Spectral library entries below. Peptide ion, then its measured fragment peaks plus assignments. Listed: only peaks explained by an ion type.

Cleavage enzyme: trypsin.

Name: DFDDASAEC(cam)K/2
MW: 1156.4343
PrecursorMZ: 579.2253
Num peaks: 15
120.081 22 Imm-F
129.102 49 y1-H2O
130.086 21 y1-NH3
133.043 5 Imm-C(cam)
147.113 24 y1
235.108 100 a2
263.103 7 b2
307.144 27 y2
378.129 6 b3
436.187 7 y3
507.225 6 y4
594.255 16 y5
665.292 20 y6
780.319 14 y7
895.352 24 y8
Match probability: 0.99

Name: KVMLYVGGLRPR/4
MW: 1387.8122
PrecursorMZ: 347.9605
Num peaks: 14
136.075 96 Imm-Y
175.119 28 y1
272.171 15 y2
299.692 8 y5++
328.203 100 y6++
341.199 6 b3-H2O
359.210 12 b3
377.737 84 y7++
411.244 9 y3-NH3
444.300 8 a4
459.268 19 y8++
472.293 20 b4
638.371 21 y6-NH3
655.400 8 y6
Match probability: 0.99

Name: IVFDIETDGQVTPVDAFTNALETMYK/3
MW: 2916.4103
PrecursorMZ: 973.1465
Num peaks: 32
120.081 57 Imm-F
129.102 25 y1-H2O
136.075 52 Imm-Y
147.112 29 y1
169.133 61 int PV-CO
185.164 90 a2
197.128 30 int PV
201.123 23 int VT
213.159 84 b2
310.175 39 y2
312.154 100 int PVD
383.191 48 int PVDA
402.160 17 int TDGQ
413.202 17 int TPVD
441.216 25 y3
475.254 59 b4
542.262 54 y4
588.336 26 b5
671.305 50 y5
717.377 28 b6
784.387 42 y6
800.387 34 y14++
855.426 28 y7
933.453 24 b8
969.470 48 y8
1070.516 85 y9
1118.535 51 b10
1217.590 83 b11
1288.620 30 y11
1403.646 59 y12
1502.719 17 y13
1599.767 79 y14
Match probability: 0.99